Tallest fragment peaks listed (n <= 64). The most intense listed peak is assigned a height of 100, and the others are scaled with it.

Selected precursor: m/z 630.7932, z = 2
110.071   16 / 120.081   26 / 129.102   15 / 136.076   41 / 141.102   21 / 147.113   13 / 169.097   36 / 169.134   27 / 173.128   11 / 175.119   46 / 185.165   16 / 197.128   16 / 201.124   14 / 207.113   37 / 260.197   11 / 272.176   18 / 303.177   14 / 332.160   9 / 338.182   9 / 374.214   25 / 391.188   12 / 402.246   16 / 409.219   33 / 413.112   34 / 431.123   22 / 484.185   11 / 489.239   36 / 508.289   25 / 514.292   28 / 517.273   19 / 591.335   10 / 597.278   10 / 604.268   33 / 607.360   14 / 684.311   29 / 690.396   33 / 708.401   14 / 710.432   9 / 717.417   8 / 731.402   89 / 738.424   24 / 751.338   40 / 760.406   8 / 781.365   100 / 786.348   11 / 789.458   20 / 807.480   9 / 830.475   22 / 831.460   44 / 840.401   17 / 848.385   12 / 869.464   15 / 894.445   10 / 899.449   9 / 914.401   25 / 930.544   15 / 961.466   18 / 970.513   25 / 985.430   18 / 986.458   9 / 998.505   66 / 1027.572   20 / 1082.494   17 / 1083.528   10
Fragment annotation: 175.119: y1 | 402.246: y3 | 517.273: y4 | 731.402: y6 | 830.475: y7 | 431.123: b4 | 413.112: b4-H2O
Putative peptide: C[+39.9949]EGTVTLDQVR
Certainty: 60%
Neutral mass: 1259.572 Da

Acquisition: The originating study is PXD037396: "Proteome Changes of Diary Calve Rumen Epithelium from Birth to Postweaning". The sample under study is from Bos taurus. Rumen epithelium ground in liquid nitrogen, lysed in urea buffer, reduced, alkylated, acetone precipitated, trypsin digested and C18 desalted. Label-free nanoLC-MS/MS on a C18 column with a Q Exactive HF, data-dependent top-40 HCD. The sample: strain: Holstein; material: rumen epithelium. Digestion: trypsin. These are HCD spectra acquired on Q Exactive HF.